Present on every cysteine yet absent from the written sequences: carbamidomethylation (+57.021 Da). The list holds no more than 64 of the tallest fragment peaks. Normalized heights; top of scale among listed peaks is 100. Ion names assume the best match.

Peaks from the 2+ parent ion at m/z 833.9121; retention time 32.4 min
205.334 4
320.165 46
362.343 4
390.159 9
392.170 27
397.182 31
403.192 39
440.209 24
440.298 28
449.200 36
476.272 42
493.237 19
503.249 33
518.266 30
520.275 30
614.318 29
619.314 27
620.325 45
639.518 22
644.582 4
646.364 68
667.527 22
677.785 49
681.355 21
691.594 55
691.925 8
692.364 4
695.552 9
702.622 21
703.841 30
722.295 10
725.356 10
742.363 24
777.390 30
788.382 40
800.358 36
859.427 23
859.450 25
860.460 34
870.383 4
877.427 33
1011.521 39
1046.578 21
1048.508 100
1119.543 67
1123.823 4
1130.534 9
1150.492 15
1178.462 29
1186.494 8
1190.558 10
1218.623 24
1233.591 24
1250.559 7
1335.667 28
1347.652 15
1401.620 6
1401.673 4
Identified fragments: [(476.272, "y4"), (646.364, "y6 +LG"), (1048.508, "y10"), (1119.543, "y11 +A"), (1218.623, "y12 +V"), (1347.652, "y13 +E"), (320.165, "b3 +FAT"), (449.200, "b4 +E"), (619.314, "b6 +VA"), (777.390, "b8 +GT")]
Best candidate: FATEVAGTEDLGMLGR
Confidence in the match: 0.90
Other candidates: -
Molecular formula: C71H115N19O25S | Precursor mass error: +3.9 ppm | Share of listed intensity explained: 30% | Backbone bonds with an ion: 7 of 15 | Neutral mass: 1665.810 Da

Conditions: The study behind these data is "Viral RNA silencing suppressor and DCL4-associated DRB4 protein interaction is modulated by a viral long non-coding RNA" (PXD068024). The sample derives from Nicotiana benthamiana. The sample: material: leaf; treatment: TurboID-EYFP-p14 (bait); extract: streptavidin enrichment of biotinylated proteins; dose: 200 µM biotin; time: 40 h post-infiltration plus 6 h biotin; method: timsTOF Pro 2, DDA. Cleaved with trypsin.